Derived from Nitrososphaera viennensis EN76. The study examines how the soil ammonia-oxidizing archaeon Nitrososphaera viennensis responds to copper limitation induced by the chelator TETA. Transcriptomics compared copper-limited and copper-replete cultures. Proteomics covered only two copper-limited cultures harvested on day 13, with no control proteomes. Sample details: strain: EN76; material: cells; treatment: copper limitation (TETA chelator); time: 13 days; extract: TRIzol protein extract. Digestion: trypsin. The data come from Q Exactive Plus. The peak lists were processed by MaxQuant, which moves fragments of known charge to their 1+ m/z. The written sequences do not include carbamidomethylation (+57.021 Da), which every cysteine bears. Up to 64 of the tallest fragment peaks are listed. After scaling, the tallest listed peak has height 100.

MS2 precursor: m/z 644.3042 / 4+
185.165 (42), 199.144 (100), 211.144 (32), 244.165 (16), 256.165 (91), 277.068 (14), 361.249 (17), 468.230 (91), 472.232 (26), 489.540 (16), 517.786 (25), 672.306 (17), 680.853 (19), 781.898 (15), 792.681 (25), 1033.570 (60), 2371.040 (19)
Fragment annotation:
199.144: b2+
468.230: y7++
792.681: y21+++
Best candidate: VVAYGAHSGDVPHYADCRPEFAR
Certainty: 0.60
Neutral mass: 2573.188 Da